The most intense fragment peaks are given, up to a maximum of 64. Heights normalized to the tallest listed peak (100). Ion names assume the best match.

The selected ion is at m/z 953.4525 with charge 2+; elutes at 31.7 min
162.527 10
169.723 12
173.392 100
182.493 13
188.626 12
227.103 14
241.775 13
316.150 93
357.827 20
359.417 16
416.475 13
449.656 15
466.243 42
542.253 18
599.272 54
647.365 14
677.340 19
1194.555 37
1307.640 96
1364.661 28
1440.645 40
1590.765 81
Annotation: 316.150 [y3 +PEA], 542.253 [y5 +PE], 599.272 [y6 +G], 466.243 [b5], 677.340 [b7 +PN], 1194.555 [b11], 1307.640 [b12 +I], 1364.661 [b13 +G], 1590.765 [b15 +PE], 227.103 [internal PE]
Match: THGAVPNPEQYIGPEPEA [highly likely, 90%]
Formula: C84H124N22O29
Theoretical neutral mass: 1904.8905 Da
Precursor error: -0.0 ppm
Share of listed intensity explained: 63%
Bond coverage: 6 of 17
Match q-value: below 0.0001
Protein: Catalase-peroxidase (katG, A0A0D8FQQ1)
Location: 265-282
Organism: Ferrimicrobium acidiphilum
Precursor neutral mass: 1904.890 Da
Peptide ends: one end was not made by the enzyme
Order not shown by the fragments: T1-V5, P6-N7, P8-Y11, P14-E15, P16-A18

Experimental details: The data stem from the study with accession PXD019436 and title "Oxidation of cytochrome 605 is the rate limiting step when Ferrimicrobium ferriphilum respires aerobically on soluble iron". The sample was taken from Ferrimicrobium acidiphilum DSM 19497. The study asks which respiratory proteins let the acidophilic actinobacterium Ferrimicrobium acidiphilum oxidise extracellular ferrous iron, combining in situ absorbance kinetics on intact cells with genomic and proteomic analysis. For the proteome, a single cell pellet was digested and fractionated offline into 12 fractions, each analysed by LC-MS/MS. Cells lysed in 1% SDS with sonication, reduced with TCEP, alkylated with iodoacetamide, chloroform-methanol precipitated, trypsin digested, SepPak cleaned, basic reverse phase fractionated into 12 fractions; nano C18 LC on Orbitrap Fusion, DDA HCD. Conditions of this sample: run type: fraction series; strain: DSM 19497; material: cells; fraction: basic reverse phase fraction 05. Protease used: trypsin. Mass spectrometer: Orbitrap Fusion. Fragmentation method: HCD.